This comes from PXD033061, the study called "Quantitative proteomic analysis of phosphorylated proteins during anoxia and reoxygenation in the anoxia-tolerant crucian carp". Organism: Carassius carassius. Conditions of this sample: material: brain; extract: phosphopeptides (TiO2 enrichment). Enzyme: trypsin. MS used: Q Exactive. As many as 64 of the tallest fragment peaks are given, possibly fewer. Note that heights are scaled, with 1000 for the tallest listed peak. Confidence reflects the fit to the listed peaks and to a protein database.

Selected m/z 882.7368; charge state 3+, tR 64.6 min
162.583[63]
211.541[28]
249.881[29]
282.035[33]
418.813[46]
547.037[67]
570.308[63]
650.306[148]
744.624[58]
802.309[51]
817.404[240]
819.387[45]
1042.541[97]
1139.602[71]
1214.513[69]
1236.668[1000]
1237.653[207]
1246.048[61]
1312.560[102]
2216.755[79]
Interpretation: AGS(ph)DAEDGKADDVVPPPKPWVC(cam)QK [tentative]
Measured neutral mass: 2645.189 Da
Ion assignments:
162.583[63] [?]
211.541[28] [?]
249.881[29] [?]
282.035[33] [?]
418.813[46] [?]
547.037[67] [?]
570.308[63] [y9(2+)]
650.306[148] [?]
744.624[58] [?]
802.309[51] [?]
817.404[240] [y6]
819.387[45] [?]
1042.541[97] [y8]
1139.602[71] [y9]
1214.513[69] [?]
1236.668[1000] [y10]
1237.653[207] [?]
1246.048[61] [?]
1312.560[102] [b14-H3PO4]
2216.755[79] [?]